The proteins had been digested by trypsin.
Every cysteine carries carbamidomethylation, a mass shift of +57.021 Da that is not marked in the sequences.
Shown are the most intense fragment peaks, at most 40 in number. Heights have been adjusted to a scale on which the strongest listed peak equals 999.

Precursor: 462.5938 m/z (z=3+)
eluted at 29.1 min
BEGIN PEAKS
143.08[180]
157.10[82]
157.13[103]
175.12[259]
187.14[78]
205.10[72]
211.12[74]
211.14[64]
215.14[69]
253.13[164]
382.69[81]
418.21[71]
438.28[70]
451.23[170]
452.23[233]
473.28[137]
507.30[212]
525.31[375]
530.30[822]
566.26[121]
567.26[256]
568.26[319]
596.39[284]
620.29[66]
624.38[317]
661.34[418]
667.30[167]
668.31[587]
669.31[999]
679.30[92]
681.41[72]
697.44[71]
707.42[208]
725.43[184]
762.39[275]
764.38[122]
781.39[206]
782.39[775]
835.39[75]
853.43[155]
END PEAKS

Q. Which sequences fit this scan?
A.
- ARPLSVTMGNAIR (confident, 99%)

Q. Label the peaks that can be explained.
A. 530.30: y5, 661.34: y6, 525.31: b5, 624.38: b6, 596.39: a6, 762.39: y7, 175.12: y1, 507.30: b5-H2O, 707.42: b7-H2O, 725.43: b7, 473.28: y4, 211.12: b2-NH3, 697.44: a7, 438.28: b4

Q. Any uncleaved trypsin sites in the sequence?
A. Missed sites: 0.

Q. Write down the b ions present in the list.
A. b4, b5, b6 and b7.

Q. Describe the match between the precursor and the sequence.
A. m/z (calc) = 462.5942; error = -1.0 ppm.

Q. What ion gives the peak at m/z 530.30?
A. Assignment for m/z 530.30: y5, i.e. the last 5 residues (GNAIR), charge 1+.